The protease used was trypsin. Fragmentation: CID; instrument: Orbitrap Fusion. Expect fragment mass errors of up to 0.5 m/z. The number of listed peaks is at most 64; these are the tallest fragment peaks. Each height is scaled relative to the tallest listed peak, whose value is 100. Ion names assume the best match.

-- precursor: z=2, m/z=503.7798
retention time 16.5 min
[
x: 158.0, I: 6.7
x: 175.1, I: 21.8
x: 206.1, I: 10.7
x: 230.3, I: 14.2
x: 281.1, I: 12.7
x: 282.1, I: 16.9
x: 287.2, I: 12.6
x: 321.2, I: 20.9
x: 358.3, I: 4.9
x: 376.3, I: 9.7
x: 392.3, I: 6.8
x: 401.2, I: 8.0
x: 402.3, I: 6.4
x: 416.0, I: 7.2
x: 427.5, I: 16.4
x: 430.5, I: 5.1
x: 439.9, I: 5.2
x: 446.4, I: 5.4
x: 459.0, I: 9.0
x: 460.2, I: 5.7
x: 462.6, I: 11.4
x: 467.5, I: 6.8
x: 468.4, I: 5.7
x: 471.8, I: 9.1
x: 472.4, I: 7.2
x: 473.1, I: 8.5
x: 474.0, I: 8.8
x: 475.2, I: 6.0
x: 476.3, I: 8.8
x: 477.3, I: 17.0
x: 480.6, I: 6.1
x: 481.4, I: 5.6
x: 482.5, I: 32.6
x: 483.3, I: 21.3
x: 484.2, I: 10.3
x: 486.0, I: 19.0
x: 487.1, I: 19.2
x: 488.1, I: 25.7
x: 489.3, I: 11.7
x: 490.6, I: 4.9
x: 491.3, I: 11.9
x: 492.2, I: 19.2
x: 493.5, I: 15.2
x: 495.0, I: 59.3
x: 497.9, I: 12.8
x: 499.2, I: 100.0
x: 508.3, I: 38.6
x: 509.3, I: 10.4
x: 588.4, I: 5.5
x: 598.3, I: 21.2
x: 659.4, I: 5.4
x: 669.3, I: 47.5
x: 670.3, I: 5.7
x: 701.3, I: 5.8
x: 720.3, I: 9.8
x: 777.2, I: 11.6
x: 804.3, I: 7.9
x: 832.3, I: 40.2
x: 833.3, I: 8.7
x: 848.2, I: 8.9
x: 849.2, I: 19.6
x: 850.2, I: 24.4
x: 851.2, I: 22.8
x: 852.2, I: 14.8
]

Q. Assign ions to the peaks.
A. b3 (499.2), precursor-H2O++ (495.0), b5 (669.3), y4 (508.3), y1 (175.1), b4 (598.3), b1 (287.2), y4 isotope (509.3), y6 (720.3), y1-NH3 (158.0), b5 isotope (670.3)

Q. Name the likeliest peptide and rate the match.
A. (tmt)-GPDVAYR (probable, 95%)

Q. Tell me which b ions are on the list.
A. b1, b3, b4 and b5.

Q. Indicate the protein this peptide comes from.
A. Collagen alpha-1(V) chain (COL5A1, P20908), residues 70 to 76.

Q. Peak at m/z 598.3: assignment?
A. m/z 598.3 is due to b4, that is, the first 4 residues (GPDV), charge 1+.

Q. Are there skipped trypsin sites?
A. No, none.